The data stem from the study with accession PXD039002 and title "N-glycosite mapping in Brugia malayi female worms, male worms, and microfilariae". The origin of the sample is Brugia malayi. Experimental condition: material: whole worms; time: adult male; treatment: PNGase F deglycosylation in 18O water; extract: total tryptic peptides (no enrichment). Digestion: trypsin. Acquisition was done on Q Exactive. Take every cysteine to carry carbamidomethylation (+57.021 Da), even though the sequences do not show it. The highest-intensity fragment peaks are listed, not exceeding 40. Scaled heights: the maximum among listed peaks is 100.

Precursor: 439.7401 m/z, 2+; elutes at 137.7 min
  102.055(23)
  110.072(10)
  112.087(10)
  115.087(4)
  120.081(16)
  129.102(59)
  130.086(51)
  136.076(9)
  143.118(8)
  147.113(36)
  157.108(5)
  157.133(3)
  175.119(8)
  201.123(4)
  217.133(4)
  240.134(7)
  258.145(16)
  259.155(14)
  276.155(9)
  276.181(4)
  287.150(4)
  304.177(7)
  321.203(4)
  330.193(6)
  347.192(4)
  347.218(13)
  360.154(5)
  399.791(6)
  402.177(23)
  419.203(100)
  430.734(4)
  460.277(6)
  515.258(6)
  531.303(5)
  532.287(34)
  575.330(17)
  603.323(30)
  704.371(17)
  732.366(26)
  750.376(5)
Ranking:
1) RFDIAEK	firm
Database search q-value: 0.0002 | Protein match: BMA-SRAP-1 (Bma-srap-1, A0A4E9FCR9) | Location: 419-425 | Order taken from the database: R1-F2
Fragment ions: 419.203 = b3, 129.102 = y1-H2O, 130.086 = y1-NH3, 147.113 = y1, 532.287 = b4, 603.323 = b5, 732.366 = b6, 102.055 = imm E, 402.177 = b3-NH3, 575.330 = a5, 704.371 = a6, 120.081 = imm F, 258.145 = y2-H2O, 112.087 = imm R-NH3, 276.155 = y2, 304.177 = b2, 460.277 = y4, 515.258 = b4-NH3, 276.181 = a2, 287.150 = b2-NH3, 430.734 = precursor-H2O++, 347.192 = y3